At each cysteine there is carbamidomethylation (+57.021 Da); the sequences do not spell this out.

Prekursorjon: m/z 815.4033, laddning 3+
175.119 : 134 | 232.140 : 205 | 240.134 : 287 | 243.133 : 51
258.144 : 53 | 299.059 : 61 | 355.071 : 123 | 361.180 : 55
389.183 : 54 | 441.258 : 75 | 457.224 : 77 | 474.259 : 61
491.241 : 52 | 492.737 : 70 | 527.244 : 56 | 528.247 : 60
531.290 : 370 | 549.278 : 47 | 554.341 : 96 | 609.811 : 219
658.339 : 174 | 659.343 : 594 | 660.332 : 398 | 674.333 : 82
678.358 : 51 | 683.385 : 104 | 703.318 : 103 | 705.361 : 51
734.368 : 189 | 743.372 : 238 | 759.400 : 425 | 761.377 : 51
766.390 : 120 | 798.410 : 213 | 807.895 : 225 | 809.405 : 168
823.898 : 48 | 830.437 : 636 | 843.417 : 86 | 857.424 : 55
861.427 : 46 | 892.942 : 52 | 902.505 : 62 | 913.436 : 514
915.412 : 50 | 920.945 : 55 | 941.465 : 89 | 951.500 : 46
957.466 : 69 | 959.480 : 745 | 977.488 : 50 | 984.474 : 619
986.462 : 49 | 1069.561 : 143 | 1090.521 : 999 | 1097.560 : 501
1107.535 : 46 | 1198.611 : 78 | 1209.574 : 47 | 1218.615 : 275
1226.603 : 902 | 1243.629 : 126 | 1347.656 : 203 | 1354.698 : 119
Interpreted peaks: y1 +R at 175.119, y2 +G at 232.140, y3 +E at 361.180, y5 +GL at 531.290, y6 +E at 660.332, y7 +V at 759.400, y8 +A at 830.437, y9 +E at 959.480, y10 +M at 1090.521, y11 +K at 1218.615, y11++ at 609.811, y12 +E at 1347.656, y12++ at 674.333, y14++ +AL at 766.390, y15++ +D at 823.898, b4 at 441.258, b5 +L at 554.341, b6 +E at 683.385, b7 +D at 798.410, b8 +D at 913.436, b8++ at 457.224, b9 +A at 984.474, b9++ at 492.737, b10 +L at 1097.560, b10++ at 549.278, b11 +E at 1226.603, b12 +K at 1354.698, b13++ +M at 743.372, b14++ +E at 807.895, b15++ +A at 843.417, b16++ +V at 892.942, b17++ +E at 957.466, y9-H2O at 941.465, b11-NH3 at 1209.574, b13-H2O++ at 734.368, a10 at 1069.561, a11 at 1198.611, parent-H2O+++ at 809.405, internal EK-H2O at 240.134, internal LE at 243.133, internal EK at 258.144, internal EKM at 389.183
Rank 1: RQGVLEDDALEKMEAVEGLEGR [0.90]
Theoretical neutral mass: 2443.2013 Da; Error: -5.4 ppm; Intensity explained: 83%; Backbone bonds with an ion: 17 of 21; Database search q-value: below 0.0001; Protein match: Uncharacterized protein (FRAAL2220, Q0RNL7); Protein positions: 110-131; Organism: Frankia alni

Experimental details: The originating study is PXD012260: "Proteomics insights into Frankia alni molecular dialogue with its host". The sample comes from Frankia alni ACN14a. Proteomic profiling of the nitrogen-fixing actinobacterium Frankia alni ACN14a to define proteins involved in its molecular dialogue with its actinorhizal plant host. Sample conditions: strain: ACN14a. Digestion enzyme: trypsin. MS used: Q Exactive.